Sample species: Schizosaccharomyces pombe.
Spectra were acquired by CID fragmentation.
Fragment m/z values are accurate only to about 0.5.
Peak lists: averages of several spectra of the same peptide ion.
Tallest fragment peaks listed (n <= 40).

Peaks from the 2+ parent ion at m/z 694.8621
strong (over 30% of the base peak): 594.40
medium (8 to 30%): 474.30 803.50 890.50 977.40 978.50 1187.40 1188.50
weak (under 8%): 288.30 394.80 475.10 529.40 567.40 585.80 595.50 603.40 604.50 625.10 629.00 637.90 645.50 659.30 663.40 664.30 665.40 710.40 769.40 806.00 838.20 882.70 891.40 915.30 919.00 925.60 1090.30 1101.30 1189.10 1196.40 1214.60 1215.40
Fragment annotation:
  288.30 y2 +IR
  474.30 y3 +W
  603.40 y4 +E
  803.50 y6 +LS
  890.50 y7 +S
  977.40 y8 +S
  1187.40 y10 +PI
  594.40 y10 2+
  637.90 y11 2+ +S
  915.30 b9
  1214.60 b11 +WI
  769.40 b8-NH3
  475.10 y3 13C
  604.50 y4 13C
  891.40 y7 13C
  978.50 y8 13C
  1188.50 y10 13C
  1215.40 b11 13C
Rank 1: NSPISSLSEWIR, probability 0.99
Modified residues: none
Molecular formula: C61H97N17O20
Intensity explained: 72%
Bond coverage: 9 of 11
Species: Schizosaccharomyces pombe
Order not shown by the fragments: P3-I4, L7-S8